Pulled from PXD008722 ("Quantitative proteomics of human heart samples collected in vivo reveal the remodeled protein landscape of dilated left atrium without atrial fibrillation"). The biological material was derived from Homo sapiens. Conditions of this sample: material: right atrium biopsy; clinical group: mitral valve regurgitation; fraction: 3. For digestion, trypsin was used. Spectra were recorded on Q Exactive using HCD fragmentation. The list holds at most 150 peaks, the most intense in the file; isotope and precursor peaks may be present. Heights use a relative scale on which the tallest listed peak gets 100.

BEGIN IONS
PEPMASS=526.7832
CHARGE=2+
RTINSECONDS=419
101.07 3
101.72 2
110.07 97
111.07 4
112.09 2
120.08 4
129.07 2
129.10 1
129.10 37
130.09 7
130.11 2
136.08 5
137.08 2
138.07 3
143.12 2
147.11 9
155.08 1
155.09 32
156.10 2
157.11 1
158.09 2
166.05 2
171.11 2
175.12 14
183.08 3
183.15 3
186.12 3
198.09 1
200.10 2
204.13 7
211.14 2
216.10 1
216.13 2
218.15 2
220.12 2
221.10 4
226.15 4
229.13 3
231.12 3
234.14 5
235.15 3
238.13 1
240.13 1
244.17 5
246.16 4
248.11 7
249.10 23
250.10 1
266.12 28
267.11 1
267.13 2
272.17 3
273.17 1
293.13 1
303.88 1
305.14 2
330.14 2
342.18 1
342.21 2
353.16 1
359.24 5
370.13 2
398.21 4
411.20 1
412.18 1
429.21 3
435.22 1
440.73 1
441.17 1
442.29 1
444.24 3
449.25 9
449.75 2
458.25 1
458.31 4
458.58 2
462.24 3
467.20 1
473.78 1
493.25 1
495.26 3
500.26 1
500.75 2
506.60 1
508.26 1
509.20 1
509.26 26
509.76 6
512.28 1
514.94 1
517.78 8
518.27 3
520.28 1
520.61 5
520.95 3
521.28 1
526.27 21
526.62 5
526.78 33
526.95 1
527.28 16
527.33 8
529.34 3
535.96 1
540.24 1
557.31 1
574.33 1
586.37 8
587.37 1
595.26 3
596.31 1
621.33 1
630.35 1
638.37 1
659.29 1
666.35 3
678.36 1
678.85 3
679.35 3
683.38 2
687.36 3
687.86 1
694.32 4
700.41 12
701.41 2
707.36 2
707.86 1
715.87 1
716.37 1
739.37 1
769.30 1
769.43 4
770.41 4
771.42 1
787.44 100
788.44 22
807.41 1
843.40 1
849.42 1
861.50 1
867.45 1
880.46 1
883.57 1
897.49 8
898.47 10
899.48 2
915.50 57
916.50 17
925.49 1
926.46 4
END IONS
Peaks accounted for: 175.12: y1, 246.16: y2, 359.24: y3, 458.31: y4, 529.34: y5, 586.37: y6, 700.41: y7, 787.44: y8, 915.50: y9, 458.25: y9(2+), 266.12: b2, 353.16: b3, 467.20: b4, 595.26: b6, 694.32: b7, 807.41: b8, 157.11: y1-18, 158.09: y1-17, 229.13: y2-17, 342.21: y3-17, 683.38: y7-17, 769.43: y8-18, 770.41: y8-17, 897.49: y9-18, 898.47: y9-17, 449.25: y9-18(2+), 248.11: b2-18, 249.10: b2-17, 238.13: a2, 517.78: p-18(2+), 518.27: p-17(2+), 526.78: p(2+), 129.07: internal-GA, 143.12: internal-AV-28, 171.11: internal-AV, 198.09: internal-QS-18, 216.10: internal-QS, 330.14: internal-QSN, 342.18: internal-NGAV, 101.07: imm. Q, 110.07: imm. H, 112.09: imm. R-17, 111.07: imm. H+i, 250.10: b2-17+i, 267.13: b2+i, 449.75: y9-18(2+)+i, 527.28: p(2+)+i, 587.37: y6+i, 701.41: y7+i, 771.42: y8-17+i, 788.44: y8+i, 899.48: y9-17+i, 916.50: y9+i
Sequence: HQSNGAVIAR
Reliability: confident
PTMs: none; Chemical formula: C43H73N17O14; Explained intensity: 63%; Cleavages seen: 9 of 9; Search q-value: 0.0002